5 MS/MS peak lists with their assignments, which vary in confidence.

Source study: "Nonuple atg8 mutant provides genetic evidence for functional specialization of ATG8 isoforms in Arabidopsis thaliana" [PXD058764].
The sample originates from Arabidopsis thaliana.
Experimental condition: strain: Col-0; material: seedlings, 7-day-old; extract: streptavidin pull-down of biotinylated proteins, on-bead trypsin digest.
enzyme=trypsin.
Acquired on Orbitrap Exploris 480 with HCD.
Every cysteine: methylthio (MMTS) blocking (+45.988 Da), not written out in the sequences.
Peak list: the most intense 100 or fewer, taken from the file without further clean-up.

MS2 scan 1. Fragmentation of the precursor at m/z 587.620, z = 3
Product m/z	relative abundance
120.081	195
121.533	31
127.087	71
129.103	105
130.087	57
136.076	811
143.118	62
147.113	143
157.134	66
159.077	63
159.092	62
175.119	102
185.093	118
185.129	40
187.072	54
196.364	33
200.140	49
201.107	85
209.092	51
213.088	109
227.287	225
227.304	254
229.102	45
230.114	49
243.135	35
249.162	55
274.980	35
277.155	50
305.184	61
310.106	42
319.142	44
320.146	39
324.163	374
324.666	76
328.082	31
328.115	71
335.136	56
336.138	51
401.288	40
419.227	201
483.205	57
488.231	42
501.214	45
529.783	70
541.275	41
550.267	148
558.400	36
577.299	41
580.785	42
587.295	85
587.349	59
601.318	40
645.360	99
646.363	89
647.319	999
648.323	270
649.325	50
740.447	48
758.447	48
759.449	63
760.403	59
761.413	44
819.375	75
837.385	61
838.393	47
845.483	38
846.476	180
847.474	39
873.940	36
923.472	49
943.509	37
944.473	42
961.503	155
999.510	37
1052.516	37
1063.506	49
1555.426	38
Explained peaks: 147.113 (y1 +K), 305.184 (y3 +SA), 419.227 (y5 +GG), 550.267 (y6 +M), 647.319 (y7 +P), 324.163 (y7(2+)), 760.403 (y8 +L), 923.472 (y9 +Y), 1052.516 (y10 +E), 185.129 (b2 +LA), 577.299 (b6), 837.385 (b8 +ME), 129.103 (y1-H2O), 130.087 (y1-NH3), 200.140 (y2-H2O), 819.375 (b8-H2O), 157.134 (a2), 159.077 (int(SA)), 201.107 (int(PM-CO)), 229.102 (int(PM)), 249.162 (int(YL-CO)), 277.155 (int(YL)), 501.214 (int(PMGGSA)), 120.081 (Imm-F), 136.076 (Imm-Y), 324.666 (y7(2+) isotope), 648.323 (y7 isotope), 649.325 (y7 2nd isotope), 761.413 (y8 isotope), 838.393 (b8 isotope)
Proposed peptide: LAGSTFMEYLPMGGSAK via the M+1 peak - 99%

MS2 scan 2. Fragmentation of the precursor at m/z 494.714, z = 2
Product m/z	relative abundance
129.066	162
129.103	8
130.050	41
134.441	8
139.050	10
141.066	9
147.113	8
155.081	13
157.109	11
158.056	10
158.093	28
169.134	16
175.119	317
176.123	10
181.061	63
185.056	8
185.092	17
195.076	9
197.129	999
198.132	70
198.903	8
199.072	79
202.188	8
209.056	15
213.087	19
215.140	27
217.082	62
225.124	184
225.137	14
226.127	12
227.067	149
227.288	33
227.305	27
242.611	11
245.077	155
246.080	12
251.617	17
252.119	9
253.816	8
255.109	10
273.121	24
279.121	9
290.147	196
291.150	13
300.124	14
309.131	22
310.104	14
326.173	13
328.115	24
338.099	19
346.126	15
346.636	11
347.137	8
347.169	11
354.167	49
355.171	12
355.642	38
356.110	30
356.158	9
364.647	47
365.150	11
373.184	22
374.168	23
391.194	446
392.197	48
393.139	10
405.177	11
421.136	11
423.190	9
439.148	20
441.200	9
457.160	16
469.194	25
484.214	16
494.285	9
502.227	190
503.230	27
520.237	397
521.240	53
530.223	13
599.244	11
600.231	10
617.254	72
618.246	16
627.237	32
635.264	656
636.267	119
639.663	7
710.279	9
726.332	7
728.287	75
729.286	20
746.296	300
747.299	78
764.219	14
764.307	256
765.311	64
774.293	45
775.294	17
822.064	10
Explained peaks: 175.119 (y1 +R), 290.147 (y2 +D), 391.194 (y3 +T), 520.237 (y4 +E), 635.264 (y5 +D), 764.307 (y6 +E), 225.124 (b2 +[Glu->pyro-Glu]-EI), 354.167 (b3 +E), 469.194 (b4 +D), 157.109 (y1-H2O), 158.093 (y1-NH3), 273.121 (y2-NH3), 373.184 (y3-H2O), 374.168 (y3-NH3), 502.227 (y4-H2O), 251.617 (y4-H2O(2+)), 617.254 (y5-H2O), 309.131 (y5-H2O(2+)), 746.296 (y6-H2O), 197.129 (a2), 326.173 (a3), 441.200 (a4), 199.072 (int(TD-H2O)), 217.082 (int(TD)), 227.067 (int(ED-H2O)), 245.077 (int(ED)), 328.115 (int(DET-H2O)), 346.126 (int(DET)), 176.123 (y1 isotope), 198.132 (a2 isotope), 226.127 (b2 isotope), 246.080 (int(ED) isotope), 252.119 (y4-H2O(2+) isotope), 291.150 (y2 isotope), 355.171 (b3 isotope), 392.197 (y3 isotope), 503.230 (y4-H2O isotope), 521.240 (y4 isotope), 636.267 (y5 isotope), 747.299 (y6-H2O isotope), 765.311 (y6 isotope)
Proposed peptide: [Glu->pyro-Glu]-EIEDETDR - 70% or another sequence or form - 30%

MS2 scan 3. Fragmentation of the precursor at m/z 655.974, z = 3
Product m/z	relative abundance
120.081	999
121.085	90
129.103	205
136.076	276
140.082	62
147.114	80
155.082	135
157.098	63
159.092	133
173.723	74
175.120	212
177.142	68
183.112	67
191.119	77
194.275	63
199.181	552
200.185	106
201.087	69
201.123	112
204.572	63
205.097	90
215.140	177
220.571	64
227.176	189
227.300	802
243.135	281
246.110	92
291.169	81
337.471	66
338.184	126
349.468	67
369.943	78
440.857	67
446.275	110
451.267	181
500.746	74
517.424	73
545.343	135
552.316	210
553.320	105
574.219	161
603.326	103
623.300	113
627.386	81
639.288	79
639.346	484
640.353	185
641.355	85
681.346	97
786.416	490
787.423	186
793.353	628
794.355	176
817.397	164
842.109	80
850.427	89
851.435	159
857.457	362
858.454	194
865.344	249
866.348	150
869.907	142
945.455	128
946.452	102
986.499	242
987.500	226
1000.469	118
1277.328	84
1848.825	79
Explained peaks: 175.120 (y1 +R), 338.184 (y2 +Y), 451.267 (y3 +I), 552.316 (y4 +T), 639.346 (y5 +S), 786.416 (y6 +F), 857.457 (y7 +A), 986.499 (y8 +E), 205.097 (b2 +FG), 865.344 (b8), 574.219 (int(PTMED)), 120.081 (Imm-F), 136.076 (Imm-Y), 121.085 (Imm-F isotope), 553.320 (y4 isotope), 640.353 (y5 isotope), 641.355 (y5 2nd isotope), 787.423 (y6 isotope), 858.454 (y7 isotope), 866.348 (b8 isotope), 987.500 (y8 isotope)
Proposed peptide: FGSPTMEDIEAFSTIYR via the M+2 peak - 99%

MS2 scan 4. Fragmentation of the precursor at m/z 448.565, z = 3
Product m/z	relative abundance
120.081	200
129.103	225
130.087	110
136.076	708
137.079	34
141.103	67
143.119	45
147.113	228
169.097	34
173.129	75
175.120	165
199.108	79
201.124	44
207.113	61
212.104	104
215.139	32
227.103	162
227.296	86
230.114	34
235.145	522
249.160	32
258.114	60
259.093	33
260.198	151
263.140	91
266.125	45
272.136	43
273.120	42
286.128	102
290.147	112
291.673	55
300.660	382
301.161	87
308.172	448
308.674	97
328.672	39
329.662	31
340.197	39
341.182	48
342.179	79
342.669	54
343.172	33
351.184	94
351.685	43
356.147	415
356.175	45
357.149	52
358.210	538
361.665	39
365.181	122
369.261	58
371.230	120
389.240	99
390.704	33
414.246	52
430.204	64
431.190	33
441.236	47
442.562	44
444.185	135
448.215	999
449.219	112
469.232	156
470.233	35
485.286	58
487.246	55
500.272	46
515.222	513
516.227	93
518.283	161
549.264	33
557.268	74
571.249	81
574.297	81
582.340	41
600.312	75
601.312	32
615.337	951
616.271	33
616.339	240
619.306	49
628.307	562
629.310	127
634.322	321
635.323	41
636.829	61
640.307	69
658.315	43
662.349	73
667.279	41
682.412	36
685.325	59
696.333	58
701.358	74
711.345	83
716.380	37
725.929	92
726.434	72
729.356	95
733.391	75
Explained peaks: 147.113 (y1 +K), 260.198 (y2 +L), 389.240 (y3 +E), 518.283 (y4 +E), 615.337 (y5 +P), 308.172 (y5(2+)), 716.380 (y6 +T), 636.829 (y11(2+)), 515.222 (b5), 258.114 (b5(2+)), 628.307 (b6 +L), 729.356 (b7 +T), 365.181 (b7(2+)), 129.103 (y1-H2O), 130.087 (y1-NH3), 371.230 (y3-H2O), 500.272 (y4-H2O), 711.345 (b7-H2O), 356.175 (b7-H2O(2+)), 600.312 (a6), 701.358 (a7), 442.562 (p-H2O(3+)), 356.147 (int(PEE)), 441.236 (int(LTPE)), 444.185 (int(S[Formyl]RGD)), 469.232 (int(PEEL)), 308.674 (y5(2+) isotope), 357.149 (int(PEE) isotope), 470.233 (int(PEEL) isotope), 516.227 (b5 isotope), 601.312 (a6 isotope), 616.339 (y5 isotope), 629.310 (b6 isotope)
Proposed peptide: AS[Formyl]RGDLTPEELK - 80% or [Formyl]-ASRGDLTPEELK - 10%
Positional isomers that this scan does not fully resolve.

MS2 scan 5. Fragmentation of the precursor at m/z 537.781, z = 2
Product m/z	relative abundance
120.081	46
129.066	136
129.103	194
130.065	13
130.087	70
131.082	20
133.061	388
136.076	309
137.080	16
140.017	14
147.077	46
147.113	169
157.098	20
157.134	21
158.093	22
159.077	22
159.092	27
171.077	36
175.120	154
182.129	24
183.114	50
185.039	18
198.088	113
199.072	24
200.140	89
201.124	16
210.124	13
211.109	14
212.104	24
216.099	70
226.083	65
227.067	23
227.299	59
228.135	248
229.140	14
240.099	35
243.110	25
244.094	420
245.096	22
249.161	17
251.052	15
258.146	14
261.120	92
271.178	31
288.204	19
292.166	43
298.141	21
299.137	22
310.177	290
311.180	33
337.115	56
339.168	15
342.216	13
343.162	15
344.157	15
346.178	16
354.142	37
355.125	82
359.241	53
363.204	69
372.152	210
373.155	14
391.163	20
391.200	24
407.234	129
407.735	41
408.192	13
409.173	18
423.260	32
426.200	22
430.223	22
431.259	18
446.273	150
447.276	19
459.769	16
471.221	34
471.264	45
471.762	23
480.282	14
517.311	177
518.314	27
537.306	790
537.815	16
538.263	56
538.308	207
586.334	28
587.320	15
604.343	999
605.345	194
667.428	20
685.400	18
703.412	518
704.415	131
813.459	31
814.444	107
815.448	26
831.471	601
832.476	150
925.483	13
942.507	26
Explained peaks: 175.120 (y1 +R), 288.204 (y2 +L), 359.241 (y3 +A), 446.273 (y4 +S), 517.311 (y5 +A), 604.343 (y6 +S), 703.412 (y7 +V), 831.471 (y8 +Q), 244.094 (b2 +S[Formyl]Q), 372.152 (b3 +Q), 471.221 (b4 +V), 158.093 (y1-NH3), 271.178 (y2-NH3), 342.216 (y3-NH3), 586.334 (y6-H2O), 587.320 (y6-NH3), 685.400 (y7-H2O), 813.459 (y8-H2O), 814.444 (y8-NH3), 407.234 (y8-H2O(2+)), 942.507 (y9-NH3), 471.264 (y9-H2O(2+)), 226.083 (b2-H2O), 227.067 (b2-NH3), 354.142 (b3-H2O), 355.125 (b3-NH3), 216.099 (a2), 344.157 (a3), 131.082 (int(SA-CO)), 159.077 (int(SA)), 200.140 (int(QV-CO)), 228.135 (int(QV)), 258.146 (int(VSA)), 229.140 (int(QV) isotope), 245.096 (b2 isotope), 373.155 (b3 isotope), 407.735 (y8-H2O(2+) isotope), 447.276 (y4 isotope), 471.762 (y9-H2O(2+) isotope), 518.314 (y5 isotope), 605.345 (y6 isotope), 704.415 (y7 isotope), 815.448 (y8-NH3 isotope), 832.476 (y8 isotope)
Proposed peptide: S[Formyl]QQVSASALR - 70% or [Formyl]-SQQVSASALR - 20%
Positional isomers that this scan does not fully resolve.